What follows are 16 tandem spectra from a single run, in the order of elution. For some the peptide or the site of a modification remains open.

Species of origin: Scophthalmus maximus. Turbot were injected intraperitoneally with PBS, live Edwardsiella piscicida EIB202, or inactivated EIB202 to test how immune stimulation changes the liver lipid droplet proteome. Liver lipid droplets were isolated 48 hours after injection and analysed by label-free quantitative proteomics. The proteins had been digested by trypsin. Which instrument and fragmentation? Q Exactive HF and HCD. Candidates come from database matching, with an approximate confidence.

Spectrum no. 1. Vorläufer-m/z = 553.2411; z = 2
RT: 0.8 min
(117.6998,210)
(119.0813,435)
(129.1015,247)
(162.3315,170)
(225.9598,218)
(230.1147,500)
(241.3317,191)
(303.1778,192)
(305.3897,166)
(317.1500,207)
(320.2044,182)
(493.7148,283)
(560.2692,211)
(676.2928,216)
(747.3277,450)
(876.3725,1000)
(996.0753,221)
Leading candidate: TQEADEEQR
Match confidence: 0.90
PTMs: none
Monoisotopic mass: 1104.4683 Da
Precursor mass error: -0.6 ppm
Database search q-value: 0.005
Stretches of unproven order: T1-Q2, D5-E7, Q8-R9
Interpreted peaks:
(117.6998,210) ?
(119.0813,435) ?
(129.1015,247) ?
(162.3315,170) ?
(225.9598,218) ?
(230.1147,500) b2
(241.3317,191) ?
(303.1778,192) y2
(305.3897,166) ?
(317.1500,207) ?
(320.2044,182) ?
(493.7148,283) y8-H2O 2+
(560.2692,211) ?
(676.2928,216) y5
(747.3277,450) y6
(876.3725,1000) y7
(996.0753,221) ?

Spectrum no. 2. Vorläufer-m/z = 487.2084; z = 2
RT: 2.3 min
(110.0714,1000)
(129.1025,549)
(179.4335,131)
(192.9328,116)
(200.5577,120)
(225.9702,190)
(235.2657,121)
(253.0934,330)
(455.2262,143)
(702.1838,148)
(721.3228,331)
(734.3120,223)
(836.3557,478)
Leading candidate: HDEVTC(cam)GR
Match confidence: 0.50
Interpreted peaks:
(110.0714,1000) H immonium
(129.1025,549) ?
(179.4335,131) ?
(192.9328,116) ?
(200.5577,120) ?
(225.9702,190) ?
(235.2657,121) ?
(253.0934,330) b2
(455.2262,143) ?
(702.1838,148) ?
(721.3228,331) y6
(734.3120,223) ?
(836.3557,478) y7

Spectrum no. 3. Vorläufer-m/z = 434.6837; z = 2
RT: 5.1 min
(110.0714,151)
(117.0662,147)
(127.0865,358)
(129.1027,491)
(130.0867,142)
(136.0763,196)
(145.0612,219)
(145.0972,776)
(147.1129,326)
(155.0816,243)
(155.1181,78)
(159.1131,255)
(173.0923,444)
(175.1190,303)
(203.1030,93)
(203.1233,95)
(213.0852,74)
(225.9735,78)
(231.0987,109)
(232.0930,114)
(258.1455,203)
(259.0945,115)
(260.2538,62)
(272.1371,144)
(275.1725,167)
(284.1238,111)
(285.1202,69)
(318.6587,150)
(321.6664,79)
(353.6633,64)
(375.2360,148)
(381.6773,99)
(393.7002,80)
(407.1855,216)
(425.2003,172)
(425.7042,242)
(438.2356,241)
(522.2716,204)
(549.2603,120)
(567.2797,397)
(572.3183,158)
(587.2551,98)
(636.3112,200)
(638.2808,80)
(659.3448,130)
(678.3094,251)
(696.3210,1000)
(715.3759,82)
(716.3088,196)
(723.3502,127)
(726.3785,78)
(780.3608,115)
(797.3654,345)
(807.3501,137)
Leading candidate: unassigned

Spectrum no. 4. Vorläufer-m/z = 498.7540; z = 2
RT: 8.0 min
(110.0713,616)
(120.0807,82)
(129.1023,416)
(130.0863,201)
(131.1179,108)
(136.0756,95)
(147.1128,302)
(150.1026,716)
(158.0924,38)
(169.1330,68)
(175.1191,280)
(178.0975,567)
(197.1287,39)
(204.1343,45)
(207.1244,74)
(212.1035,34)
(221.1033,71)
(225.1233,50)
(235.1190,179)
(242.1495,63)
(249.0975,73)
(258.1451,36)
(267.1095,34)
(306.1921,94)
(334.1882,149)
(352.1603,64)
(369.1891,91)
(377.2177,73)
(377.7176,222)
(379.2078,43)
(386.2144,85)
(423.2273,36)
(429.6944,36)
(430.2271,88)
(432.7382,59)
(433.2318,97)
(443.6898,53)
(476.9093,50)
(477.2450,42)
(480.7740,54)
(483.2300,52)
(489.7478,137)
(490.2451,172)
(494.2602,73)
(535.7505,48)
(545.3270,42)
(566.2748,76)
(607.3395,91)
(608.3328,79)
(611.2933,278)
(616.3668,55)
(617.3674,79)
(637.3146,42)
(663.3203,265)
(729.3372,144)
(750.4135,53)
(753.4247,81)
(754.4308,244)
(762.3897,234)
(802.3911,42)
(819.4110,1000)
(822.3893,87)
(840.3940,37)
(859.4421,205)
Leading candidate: unidentified

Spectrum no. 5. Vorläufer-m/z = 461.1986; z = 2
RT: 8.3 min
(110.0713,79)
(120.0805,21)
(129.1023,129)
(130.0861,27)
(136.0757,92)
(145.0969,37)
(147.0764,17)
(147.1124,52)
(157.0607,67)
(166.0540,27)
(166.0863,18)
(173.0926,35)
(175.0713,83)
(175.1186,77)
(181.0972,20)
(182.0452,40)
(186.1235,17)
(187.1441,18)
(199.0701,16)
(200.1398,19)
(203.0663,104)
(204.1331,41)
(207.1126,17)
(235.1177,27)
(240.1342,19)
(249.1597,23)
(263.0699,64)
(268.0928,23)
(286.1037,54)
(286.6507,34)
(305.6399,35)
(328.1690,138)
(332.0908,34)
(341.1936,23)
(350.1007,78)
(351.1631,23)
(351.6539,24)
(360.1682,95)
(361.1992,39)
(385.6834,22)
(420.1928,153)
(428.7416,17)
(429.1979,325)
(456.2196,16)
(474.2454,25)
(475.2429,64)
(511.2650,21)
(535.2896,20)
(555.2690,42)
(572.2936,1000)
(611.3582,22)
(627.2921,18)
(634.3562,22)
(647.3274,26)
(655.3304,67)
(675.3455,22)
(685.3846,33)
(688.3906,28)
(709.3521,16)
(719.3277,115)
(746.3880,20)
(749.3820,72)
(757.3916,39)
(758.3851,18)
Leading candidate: SDM(ox)PNWR
Match confidence: 0.80
Interpreted peaks:
(110.0713,79) ?
(120.0805,21) ?
(129.1023,129) ?
(130.0861,27) ?
(136.0757,92) ?
(145.0969,37) ?
(147.0764,17) ?
(147.1124,52) ?
(157.0607,67) ?
(166.0540,27) ?
(166.0863,18) ?
(173.0926,35) ?
(175.0713,83) a2
(175.1186,77) y1
(181.0972,20) ?
(182.0452,40) ?
(186.1235,17) ?
(187.1441,18) ?
(199.0701,16) ?
(200.1398,19) ?
(203.0663,104) b2
(204.1331,41) ?
(207.1126,17) ?
(235.1177,27) ?
(240.1342,19) ?
(249.1597,23) ?
(263.0699,64) DM(ox) internal
(268.0928,23) ?
(286.1037,54) b3-CH4SO
(286.6507,34) y4 2+
(305.6399,35) ?
(328.1690,138) y5-CH4SO 2+
(332.0908,34) b3-H2O
(341.1936,23) ?
(350.1007,78) b3
(351.1631,23) ?
(351.6539,24) y5-NH3 2+
(360.1682,95) y5 2+
(361.1992,39) y2
(385.6834,22) ?
(420.1928,153) ?
(428.7416,17) ?
(429.1979,325) p-CH4SO 2+
(456.2196,16) ?
(474.2454,25) ?
(475.2429,64) y3
(511.2650,21) ?
(535.2896,20) ?
(555.2690,42) y4-NH3
(572.2936,1000) y4
(611.3582,22) ?
(627.2921,18) ?
(634.3562,22) ?
(647.3274,26) ?
(655.3304,67) y5-CH4SO
(675.3455,22) ?
(685.3846,33) ?
(688.3906,28) ?
(709.3521,16) ?
(719.3277,115) y5
(746.3880,20) ?
(749.3820,72) ?
(757.3916,39) ?
(758.3851,18) ?

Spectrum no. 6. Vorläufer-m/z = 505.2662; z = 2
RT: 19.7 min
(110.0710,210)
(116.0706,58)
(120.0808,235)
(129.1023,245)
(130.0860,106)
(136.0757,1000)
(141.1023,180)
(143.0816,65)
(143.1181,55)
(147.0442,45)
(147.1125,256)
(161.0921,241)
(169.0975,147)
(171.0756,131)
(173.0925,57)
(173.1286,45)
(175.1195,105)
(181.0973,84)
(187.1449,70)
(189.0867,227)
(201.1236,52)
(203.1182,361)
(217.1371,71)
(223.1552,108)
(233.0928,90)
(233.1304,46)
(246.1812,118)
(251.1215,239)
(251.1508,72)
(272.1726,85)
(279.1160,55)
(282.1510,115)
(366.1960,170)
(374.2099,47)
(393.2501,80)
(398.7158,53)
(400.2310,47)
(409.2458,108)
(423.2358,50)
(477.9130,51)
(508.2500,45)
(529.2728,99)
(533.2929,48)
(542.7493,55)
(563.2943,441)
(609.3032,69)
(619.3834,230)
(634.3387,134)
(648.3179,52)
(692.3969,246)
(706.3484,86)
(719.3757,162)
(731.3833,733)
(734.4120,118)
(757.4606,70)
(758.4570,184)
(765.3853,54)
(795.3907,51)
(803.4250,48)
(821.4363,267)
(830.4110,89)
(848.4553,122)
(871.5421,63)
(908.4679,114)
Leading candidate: TSEGEIFVK
Match confidence: 0.95
PTMs: none
Monoisotopic mass: 1008.5128 Da
Precursor mass error: +5.0 ppm
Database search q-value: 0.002
Stretches of unproven order: G4-I6
Interpreted peaks:
(110.0710,210) ?
(116.0706,58) ?
(120.0808,235) F immonium
(129.1023,245) y1-H2O
(130.0860,106) y1-NH3
(136.0757,1000) ?
(141.1023,180) ?
(143.0816,65) ?
(143.1181,55) ?
(147.0442,45) ?
(147.1125,256) y1
(161.0921,241) a2
(169.0975,147) ?
(171.0756,131) b2-H2O
(173.0925,57) ?
(173.1286,45) ?
(175.1195,105) ?
(181.0973,84) ?
(187.1449,70) ?
(189.0867,227) b2
(201.1236,52) ?
(203.1182,361) ?
(217.1371,71) ?
(223.1552,108) ?
(233.0928,90) ?
(233.1304,46) ?
(246.1812,118) y2
(251.1215,239) ?
(251.1508,72) ?
(272.1726,85) ?
(279.1160,55) ?
(282.1510,115) ?
(366.1960,170) ?
(374.2099,47) ?
(393.2501,80) y3
(398.7158,53) ?
(400.2310,47) ?
(409.2458,108) ?
(423.2358,50) ?
(477.9130,51) ?
(508.2500,45) ?
(529.2728,99) ?
(533.2929,48) ?
(542.7493,55) ?
(563.2943,441) ?
(609.3032,69) ?
(619.3834,230) ?
(634.3387,134) ?
(648.3179,52) ?
(692.3969,246) y6
(706.3484,86) ?
(719.3757,162) ?
(731.3833,733) ?
(734.4120,118) ?
(757.4606,70) ?
(758.4570,184) ?
(765.3853,54) ?
(795.3907,51) ?
(803.4250,48) y7-H2O
(821.4363,267) y7
(830.4110,89) ?
(848.4553,122) ?
(871.5421,63) ?
(908.4679,114) y8
Likely co-fragmented peptide: YNDPIYVK (2+), giving 409.2458: y3, 619.3834: y5, 734.4120: y6, 848.4553: y7

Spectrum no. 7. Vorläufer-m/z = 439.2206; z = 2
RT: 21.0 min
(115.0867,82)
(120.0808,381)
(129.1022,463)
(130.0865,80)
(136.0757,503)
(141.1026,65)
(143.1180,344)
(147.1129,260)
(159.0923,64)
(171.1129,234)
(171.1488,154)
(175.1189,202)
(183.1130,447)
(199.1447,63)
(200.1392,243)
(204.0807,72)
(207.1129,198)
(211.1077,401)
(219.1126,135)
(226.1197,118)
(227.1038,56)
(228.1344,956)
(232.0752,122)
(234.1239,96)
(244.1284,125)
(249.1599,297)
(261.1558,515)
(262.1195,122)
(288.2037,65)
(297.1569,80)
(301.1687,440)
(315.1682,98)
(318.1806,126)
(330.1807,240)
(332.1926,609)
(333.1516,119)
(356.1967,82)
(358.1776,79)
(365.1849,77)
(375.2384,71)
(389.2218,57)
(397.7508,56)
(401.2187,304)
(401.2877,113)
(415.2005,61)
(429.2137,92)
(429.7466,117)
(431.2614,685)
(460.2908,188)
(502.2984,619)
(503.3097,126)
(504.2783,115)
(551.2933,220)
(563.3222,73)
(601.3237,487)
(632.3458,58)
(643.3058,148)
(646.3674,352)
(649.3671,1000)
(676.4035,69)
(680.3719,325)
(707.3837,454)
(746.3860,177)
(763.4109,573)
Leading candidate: AC(cam)WTLAR
Match confidence: 0.40
Interpreted peaks:
(115.0867,82) ?
(120.0808,381) ?
(129.1022,463) ?
(130.0865,80) ?
(136.0757,503) ?
(141.1026,65) ?
(143.1180,344) ?
(147.1129,260) ?
(159.0923,64) W immonium
(171.1129,234) ?
(171.1488,154) ?
(175.1189,202) y1
(183.1130,447) ?
(199.1447,63) ?
(200.1392,243) ?
(204.0807,72) a2
(207.1129,198) ?
(211.1077,401) ?
(219.1126,135) ?
(226.1197,118) ?
(227.1038,56) ?
(228.1344,956) ?
(232.0752,122) b2
(234.1239,96) ?
(244.1284,125) ?
(249.1599,297) ?
(261.1558,515) ?
(262.1195,122) ?
(288.2037,65) ?
(297.1569,80) ?
(301.1687,440) ?
(315.1682,98) y5-NH3 2+
(318.1806,126) ?
(330.1807,240) ?
(332.1926,609) ?
(333.1516,119) ?
(356.1967,82) ?
(358.1776,79) ?
(365.1849,77) ?
(375.2384,71) ?
(389.2218,57) ?
(397.7508,56) ?
(401.2187,304) ?
(401.2877,113) ?
(415.2005,61) ?
(429.2137,92) ?
(429.7466,117) ?
(431.2614,685) ?
(460.2908,188) y4
(502.2984,619) ?
(503.3097,126) ?
(504.2783,115) ?
(551.2933,220) ?
(563.3222,73) ?
(601.3237,487) ?
(632.3458,58) ?
(643.3058,148) ?
(646.3674,352) y5
(649.3671,1000) ?
(676.4035,69) ?
(680.3719,325) ?
(707.3837,454) ?
(746.3860,177) ?
(763.4109,573) ?
Likely co-fragmented peptide: LNFAVANK (2+), giving 147.1129: y1, 228.1344: b2, 261.1558: y2, 332.1926: y3, 431.2614: y4, 502.2984: y5, 649.3671: y6, 763.4109: y7

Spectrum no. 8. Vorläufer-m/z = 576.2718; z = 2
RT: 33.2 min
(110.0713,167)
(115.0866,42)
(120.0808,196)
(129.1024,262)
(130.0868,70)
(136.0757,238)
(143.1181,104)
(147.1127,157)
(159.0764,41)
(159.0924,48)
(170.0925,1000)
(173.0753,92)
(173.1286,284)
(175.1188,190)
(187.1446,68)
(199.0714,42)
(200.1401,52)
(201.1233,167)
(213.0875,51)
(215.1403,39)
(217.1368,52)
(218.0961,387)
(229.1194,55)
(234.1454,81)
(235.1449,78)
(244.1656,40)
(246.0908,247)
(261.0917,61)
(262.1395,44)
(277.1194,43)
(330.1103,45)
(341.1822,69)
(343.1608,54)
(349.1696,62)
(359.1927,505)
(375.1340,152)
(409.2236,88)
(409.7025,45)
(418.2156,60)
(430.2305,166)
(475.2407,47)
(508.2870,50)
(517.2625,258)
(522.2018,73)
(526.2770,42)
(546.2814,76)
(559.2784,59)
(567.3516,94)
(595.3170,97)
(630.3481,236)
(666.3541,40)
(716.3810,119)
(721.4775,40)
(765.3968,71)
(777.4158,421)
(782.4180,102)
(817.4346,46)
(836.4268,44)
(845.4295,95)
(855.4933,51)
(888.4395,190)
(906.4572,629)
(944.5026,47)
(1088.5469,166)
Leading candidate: none found

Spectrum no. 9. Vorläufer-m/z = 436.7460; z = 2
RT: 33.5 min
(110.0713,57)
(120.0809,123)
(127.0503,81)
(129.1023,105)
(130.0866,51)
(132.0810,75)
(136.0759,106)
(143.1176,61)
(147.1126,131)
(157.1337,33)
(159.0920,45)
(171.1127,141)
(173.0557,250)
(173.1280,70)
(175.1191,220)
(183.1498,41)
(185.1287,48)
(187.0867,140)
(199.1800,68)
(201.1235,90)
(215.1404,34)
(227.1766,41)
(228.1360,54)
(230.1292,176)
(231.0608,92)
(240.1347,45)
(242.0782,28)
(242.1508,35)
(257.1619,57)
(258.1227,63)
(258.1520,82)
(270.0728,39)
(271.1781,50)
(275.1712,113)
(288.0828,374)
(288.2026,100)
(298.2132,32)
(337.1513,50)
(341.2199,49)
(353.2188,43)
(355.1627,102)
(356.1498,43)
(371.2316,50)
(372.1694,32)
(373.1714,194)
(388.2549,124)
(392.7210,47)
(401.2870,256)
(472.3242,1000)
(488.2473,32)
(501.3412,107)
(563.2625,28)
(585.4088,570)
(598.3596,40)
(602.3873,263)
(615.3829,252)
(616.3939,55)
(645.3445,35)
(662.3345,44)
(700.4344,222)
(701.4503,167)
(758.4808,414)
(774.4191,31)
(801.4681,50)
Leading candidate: QENLLQK
Match confidence: 0.75
Interpreted peaks:
(110.0713,57) ?
(120.0809,123) ?
(127.0503,81) ?
(129.1023,105) y1-H2O
(130.0866,51) y1-NH3
(132.0810,75) ?
(136.0759,106) ?
(143.1176,61) ?
(147.1126,131) y1
(157.1337,33) ?
(159.0920,45) ?
(171.1127,141) ?
(173.0557,250) ?
(173.1280,70) ?
(175.1191,220) ?
(183.1498,41) ?
(185.1287,48) ?
(187.0867,140) ?
(199.1800,68) ?
(201.1235,90) ?
(215.1404,34) ?
(227.1766,41) ?
(228.1360,54) ?
(230.1292,176) ?
(231.0608,92) ?
(240.1347,45) ?
(242.0782,28) ?
(242.1508,35) ?
(257.1619,57) y2-H2O
(258.1227,63) ?
(258.1520,82) ?
(270.0728,39) ?
(271.1781,50) ?
(275.1712,113) y2
(288.0828,374) ?
(288.2026,100) ?
(298.2132,32) ?
(337.1513,50) ?
(341.2199,49) ?
(353.2188,43) ?
(355.1627,102) ?
(356.1498,43) ?
(371.2316,50) y3-NH3
(372.1694,32) ?
(373.1714,194) ?
(388.2549,124) y3
(392.7210,47) ?
(401.2870,256) ?
(472.3242,1000) ?
(488.2473,32) ?
(501.3412,107) y4
(563.2625,28) ?
(585.4088,570) ?
(598.3596,40) y5-NH3
(602.3873,263) ?
(615.3829,252) y5
(616.3939,55) ?
(645.3445,35) ?
(662.3345,44) ?
(700.4344,222) ?
(701.4503,167) ?
(758.4808,414) ?
(774.4191,31) ?
(801.4681,50) ?

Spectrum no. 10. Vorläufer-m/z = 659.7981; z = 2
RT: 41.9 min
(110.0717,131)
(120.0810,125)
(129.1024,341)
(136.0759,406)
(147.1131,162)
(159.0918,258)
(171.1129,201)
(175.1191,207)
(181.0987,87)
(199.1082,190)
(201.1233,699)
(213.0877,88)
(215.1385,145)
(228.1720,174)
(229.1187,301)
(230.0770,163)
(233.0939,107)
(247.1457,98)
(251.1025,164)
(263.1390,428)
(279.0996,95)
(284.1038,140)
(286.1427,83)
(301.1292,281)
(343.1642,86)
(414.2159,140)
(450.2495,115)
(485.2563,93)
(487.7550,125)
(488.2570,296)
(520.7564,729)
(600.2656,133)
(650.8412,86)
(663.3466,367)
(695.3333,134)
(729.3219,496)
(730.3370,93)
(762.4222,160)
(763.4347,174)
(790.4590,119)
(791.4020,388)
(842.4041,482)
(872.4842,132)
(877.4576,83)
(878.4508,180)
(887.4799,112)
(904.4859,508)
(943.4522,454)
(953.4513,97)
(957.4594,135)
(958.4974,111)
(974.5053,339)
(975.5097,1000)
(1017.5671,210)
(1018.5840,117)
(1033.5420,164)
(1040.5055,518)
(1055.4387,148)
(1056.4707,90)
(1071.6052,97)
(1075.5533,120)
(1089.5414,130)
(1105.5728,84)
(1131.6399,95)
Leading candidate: YDPTIEDFYR
Match confidence: 0.85
PTMs: none
Monoisotopic mass: 1317.5877 Da
Precursor mass error: -4.6 ppm
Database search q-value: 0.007
Stretches of unproven order: Y1-D2, E6-D7, F8-Y9
Interpreted peaks:
(110.0717,131) ?
(120.0810,125) F immonium
(129.1024,341) ?
(136.0759,406) Y immonium
(147.1131,162) ?
(159.0918,258) ?
(171.1129,201) ?
(175.1191,207) y1
(181.0987,87) ?
(199.1082,190) ?
(201.1233,699) ?
(213.0877,88) ?
(215.1385,145) ?
(228.1720,174) ?
(229.1187,301) ?
(230.0770,163) ?
(233.0939,107) ?
(247.1457,98) ?
(251.1025,164) a2
(263.1390,428) ?
(279.0996,95) b2
(284.1038,140) ?
(286.1427,83) ?
(301.1292,281) ?
(343.1642,86) ?
(414.2159,140) ?
(450.2495,115) ?
(485.2563,93) y3
(487.7550,125) ?
(488.2570,296) ?
(520.7564,729) y8 2+
(600.2656,133) ?
(650.8412,86) ?
(663.3466,367) ?
(695.3333,134) ?
(729.3219,496) y5
(730.3370,93) ?
(762.4222,160) ?
(763.4347,174) ?
(790.4590,119) ?
(791.4020,388) ?
(842.4041,482) y6
(872.4842,132) ?
(877.4576,83) ?
(878.4508,180) ?
(887.4799,112) ?
(904.4859,508) ?
(943.4522,454) y7
(953.4513,97) ?
(957.4594,135) ?
(958.4974,111) ?
(974.5053,339) ?
(975.5097,1000) ?
(1017.5671,210) ?
(1018.5840,117) ?
(1033.5420,164) ?
(1040.5055,518) y8
(1055.4387,148) ?
(1056.4707,90) ?
(1071.6052,97) ?
(1075.5533,120) ?
(1089.5414,130) ?
(1105.5728,84) ?
(1131.6399,95) ?
Likely co-fragmented peptide: DLNPDVNVFQR (2+), giving 229.1187: b2, 343.1642: b3, 450.2495: y3, 762.4222: y6, 877.4576: y7, 974.5053: y8

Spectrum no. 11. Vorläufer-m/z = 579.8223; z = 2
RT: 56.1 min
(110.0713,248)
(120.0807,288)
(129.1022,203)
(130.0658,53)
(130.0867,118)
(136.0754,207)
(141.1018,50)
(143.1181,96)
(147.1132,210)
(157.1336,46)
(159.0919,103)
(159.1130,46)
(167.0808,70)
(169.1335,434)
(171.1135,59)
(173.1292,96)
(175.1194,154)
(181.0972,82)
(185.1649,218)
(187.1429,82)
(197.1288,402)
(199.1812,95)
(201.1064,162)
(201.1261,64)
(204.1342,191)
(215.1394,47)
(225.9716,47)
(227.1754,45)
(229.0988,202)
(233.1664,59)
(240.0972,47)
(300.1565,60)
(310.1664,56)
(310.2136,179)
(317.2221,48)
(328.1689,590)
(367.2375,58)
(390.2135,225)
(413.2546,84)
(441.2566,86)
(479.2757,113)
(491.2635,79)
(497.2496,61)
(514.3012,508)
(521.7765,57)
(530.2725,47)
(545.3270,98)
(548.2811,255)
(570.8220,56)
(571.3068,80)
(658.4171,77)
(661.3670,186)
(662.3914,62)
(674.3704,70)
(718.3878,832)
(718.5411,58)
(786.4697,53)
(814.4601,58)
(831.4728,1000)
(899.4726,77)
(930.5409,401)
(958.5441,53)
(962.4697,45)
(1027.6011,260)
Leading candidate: VPMLAYSHIK
Match confidence: 0.40
Interpreted peaks:
(110.0713,248) H immonium
(120.0807,288) ?
(129.1022,203) y1-H2O
(130.0658,53) ?
(130.0867,118) y1-NH3
(136.0754,207) Y immonium
(141.1018,50) ?
(143.1181,96) ?
(147.1132,210) y1
(157.1336,46) ?
(159.0919,103) ?
(159.1130,46) ?
(167.0808,70) ?
(169.1335,434) a2
(171.1135,59) ?
(173.1292,96) ?
(175.1194,154) ?
(181.0972,82) ?
(185.1649,218) ?
(187.1429,82) ?
(197.1288,402) b2
(199.1812,95) ?
(201.1064,162) PM-CO internal
(201.1261,64) ?
(204.1342,191) ?
(215.1394,47) ?
(225.9716,47) ?
(227.1754,45) ?
(229.0988,202) PM internal
(233.1664,59) ?
(240.0972,47) ?
(300.1565,60) ?
(310.1664,56) ?
(310.2136,179) ?
(317.2221,48) ?
(328.1689,590) b3
(367.2375,58) ?
(390.2135,225) ?
(413.2546,84) ?
(441.2566,86) b4
(479.2757,113) ?
(491.2635,79) ?
(497.2496,61) ?
(514.3012,508) ?
(521.7765,57) y9-NH3 2+
(530.2725,47) ?
(545.3270,98) ?
(548.2811,255) ?
(570.8220,56) p-H2O 2+
(571.3068,80) p-NH3 2+
(658.4171,77) ?
(661.3670,186) ?
(662.3914,62) ?
(674.3704,70) ?
(718.3878,832) y6
(718.5411,58) ?
(786.4697,53) ?
(814.4601,58) ?
(831.4728,1000) y7
(899.4726,77) ?
(930.5409,401) ?
(958.5441,53) ?
(962.4697,45) ?
(1027.6011,260) ?

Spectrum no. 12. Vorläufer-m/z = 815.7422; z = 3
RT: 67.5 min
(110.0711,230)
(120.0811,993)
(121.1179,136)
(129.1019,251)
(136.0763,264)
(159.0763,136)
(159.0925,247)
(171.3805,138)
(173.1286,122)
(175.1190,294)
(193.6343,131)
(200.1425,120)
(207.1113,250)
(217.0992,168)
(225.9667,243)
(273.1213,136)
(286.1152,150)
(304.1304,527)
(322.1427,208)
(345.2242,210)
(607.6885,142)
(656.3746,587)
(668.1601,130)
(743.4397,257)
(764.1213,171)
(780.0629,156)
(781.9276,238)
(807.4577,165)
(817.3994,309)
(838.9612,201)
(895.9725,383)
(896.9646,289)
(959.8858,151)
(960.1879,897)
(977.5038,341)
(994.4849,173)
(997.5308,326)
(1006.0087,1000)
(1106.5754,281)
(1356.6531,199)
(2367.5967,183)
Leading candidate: unassigned

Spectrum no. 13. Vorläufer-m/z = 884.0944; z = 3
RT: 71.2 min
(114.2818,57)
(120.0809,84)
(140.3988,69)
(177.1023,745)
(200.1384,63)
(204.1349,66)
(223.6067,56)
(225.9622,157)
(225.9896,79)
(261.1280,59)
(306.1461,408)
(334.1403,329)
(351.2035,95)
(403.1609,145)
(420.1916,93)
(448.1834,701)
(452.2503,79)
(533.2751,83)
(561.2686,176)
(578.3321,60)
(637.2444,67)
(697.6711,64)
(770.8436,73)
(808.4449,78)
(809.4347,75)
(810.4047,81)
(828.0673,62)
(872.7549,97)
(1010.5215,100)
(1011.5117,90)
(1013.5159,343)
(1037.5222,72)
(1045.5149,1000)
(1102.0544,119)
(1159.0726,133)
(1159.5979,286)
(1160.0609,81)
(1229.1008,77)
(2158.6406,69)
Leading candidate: no confident match

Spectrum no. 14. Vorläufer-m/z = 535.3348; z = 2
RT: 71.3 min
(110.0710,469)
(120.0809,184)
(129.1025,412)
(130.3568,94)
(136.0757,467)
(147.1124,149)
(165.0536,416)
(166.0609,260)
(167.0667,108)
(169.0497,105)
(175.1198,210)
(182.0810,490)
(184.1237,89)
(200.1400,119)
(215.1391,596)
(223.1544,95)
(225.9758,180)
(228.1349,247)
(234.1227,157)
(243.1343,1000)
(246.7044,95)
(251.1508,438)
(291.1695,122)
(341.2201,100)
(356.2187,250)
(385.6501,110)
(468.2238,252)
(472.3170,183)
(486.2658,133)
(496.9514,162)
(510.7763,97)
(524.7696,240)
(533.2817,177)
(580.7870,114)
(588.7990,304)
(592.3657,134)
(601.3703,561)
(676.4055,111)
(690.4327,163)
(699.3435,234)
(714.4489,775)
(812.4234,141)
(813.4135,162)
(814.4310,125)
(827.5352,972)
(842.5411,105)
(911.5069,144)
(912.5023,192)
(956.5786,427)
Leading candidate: IEILEAILR
Match confidence: 0.95
PTMs: none
Monoisotopic mass: 1068.6543 Da
Precursor mass error: +0.7 ppm
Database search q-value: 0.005
Stretches of unproven order: E5-L8
Interpreted peaks:
(110.0710,469) ?
(120.0809,184) ?
(129.1025,412) ?
(130.3568,94) ?
(136.0757,467) ?
(147.1124,149) ?
(165.0536,416) ?
(166.0609,260) ?
(167.0667,108) ?
(169.0497,105) ?
(175.1198,210) y1
(182.0810,490) ?
(184.1237,89) ?
(200.1400,119) ?
(215.1391,596) a2
(223.1544,95) ?
(225.9758,180) ?
(228.1349,247) ?
(234.1227,157) ?
(243.1343,1000) b2
(246.7044,95) ?
(251.1508,438) ?
(291.1695,122) ?
(341.2201,100) ?
(356.2187,250) b3
(385.6501,110) ?
(468.2238,252) ?
(472.3170,183) ?
(486.2658,133) ?
(496.9514,162) ?
(510.7763,97) ?
(524.7696,240) ?
(533.2817,177) ?
(580.7870,114) ?
(588.7990,304) ?
(592.3657,134) ?
(601.3703,561) y5
(676.4055,111) ?
(690.4327,163) ?
(699.3435,234) ?
(714.4489,775) y6
(812.4234,141) ?
(813.4135,162) ?
(814.4310,125) ?
(827.5352,972) y7
(842.5411,105) ?
(911.5069,144) ?
(912.5023,192) ?
(956.5786,427) y8

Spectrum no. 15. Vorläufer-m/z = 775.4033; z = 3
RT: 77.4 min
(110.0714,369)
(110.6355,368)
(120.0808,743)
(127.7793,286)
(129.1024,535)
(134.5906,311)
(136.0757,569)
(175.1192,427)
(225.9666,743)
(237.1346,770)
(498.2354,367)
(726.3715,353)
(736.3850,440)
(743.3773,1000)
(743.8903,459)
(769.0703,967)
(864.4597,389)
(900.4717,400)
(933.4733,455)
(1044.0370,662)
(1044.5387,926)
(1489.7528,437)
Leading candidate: unassigned

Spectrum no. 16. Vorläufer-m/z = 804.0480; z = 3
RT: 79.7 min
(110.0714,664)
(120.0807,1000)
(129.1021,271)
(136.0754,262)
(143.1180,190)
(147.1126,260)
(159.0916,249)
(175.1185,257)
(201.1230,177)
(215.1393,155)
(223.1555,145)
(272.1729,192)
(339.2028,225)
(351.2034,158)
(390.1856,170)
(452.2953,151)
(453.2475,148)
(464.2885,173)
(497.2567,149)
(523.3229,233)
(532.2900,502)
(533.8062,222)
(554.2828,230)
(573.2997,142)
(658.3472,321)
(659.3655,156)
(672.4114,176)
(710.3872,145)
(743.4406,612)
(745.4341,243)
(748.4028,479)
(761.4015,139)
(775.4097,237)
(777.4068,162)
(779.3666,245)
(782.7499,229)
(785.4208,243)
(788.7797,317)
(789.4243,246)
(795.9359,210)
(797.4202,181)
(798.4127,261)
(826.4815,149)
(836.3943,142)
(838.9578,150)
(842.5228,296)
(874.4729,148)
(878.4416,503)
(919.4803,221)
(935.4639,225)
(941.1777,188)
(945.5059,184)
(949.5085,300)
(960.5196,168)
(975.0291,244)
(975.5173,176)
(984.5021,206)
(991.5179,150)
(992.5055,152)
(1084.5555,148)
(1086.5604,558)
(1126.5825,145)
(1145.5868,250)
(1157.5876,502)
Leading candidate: no peptide assigned